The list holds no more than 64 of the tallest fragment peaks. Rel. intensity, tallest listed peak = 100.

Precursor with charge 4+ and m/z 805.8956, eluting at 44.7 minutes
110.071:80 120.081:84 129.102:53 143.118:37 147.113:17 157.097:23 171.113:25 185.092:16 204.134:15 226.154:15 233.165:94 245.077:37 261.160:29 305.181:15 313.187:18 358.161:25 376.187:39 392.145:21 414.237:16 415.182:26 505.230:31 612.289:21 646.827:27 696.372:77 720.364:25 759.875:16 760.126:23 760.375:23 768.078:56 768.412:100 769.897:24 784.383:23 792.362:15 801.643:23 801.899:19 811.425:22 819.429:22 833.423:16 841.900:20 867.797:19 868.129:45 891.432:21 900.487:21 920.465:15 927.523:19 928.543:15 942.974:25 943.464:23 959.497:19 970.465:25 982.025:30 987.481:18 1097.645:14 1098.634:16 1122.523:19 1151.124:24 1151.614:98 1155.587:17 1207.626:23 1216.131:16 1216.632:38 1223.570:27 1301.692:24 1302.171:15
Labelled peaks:
- 110.071: imm(H)
- 120.081: imm(F)
- 129.102: y(1)-H2O
- 147.113: y(1)
- 157.097: b(3)++
- 185.092: b(2)
- 204.134: y(2)
- 305.181: y(3)
- 313.187: b(3)
- 414.237: b(4)
- 612.289: y(11)++
- 646.827: b(12)++
- 696.372: y(6)
- 720.364: b(13)++
- 759.875: y(28)++++
- 760.126: y(28)++++ 13C
- 760.375: y(28)++++ 13C2
- 769.897: b(14)++
- 784.383: y(22)+++
- 792.362: y(15)++
- 801.643: precursor-NH3++++
- 801.899: precursor-NH3++++ 13C
- 819.429: b(15)++
- 833.423: y(7)
- 841.900: y(16)++
- 891.432: y(17)++
- 920.465: y(8)
- 1122.523: y(10)
- 1155.587: b(11)
- 1223.570: y(11)
Proposed peptide: SPKTEVIDGVEHFVVSCGITSDSHPFFTGK
Est. probability: 0.99
Chemical formula: C144H218N36O46S
Calculated monoisotopic mass: 3219.5547 Da
Backbone bonds with an ion: 17 of 29
From protein: 50S ribosomal protein L31 (Amuc_1430, B2UKX9)
Protein positions: 49-78
Order not fixed by the main ion series: S1-P2, E5-D8, G9-E11, S16-I19, S21-D22, P25-F27

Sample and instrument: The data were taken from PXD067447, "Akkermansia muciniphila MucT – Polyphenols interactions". Species of origin: Akkermansia muciniphila ATCC BAA-835. Digestion of the proteins employed trypsin. Fragmentation: HCD; instrument: Orbitrap Exploris 480.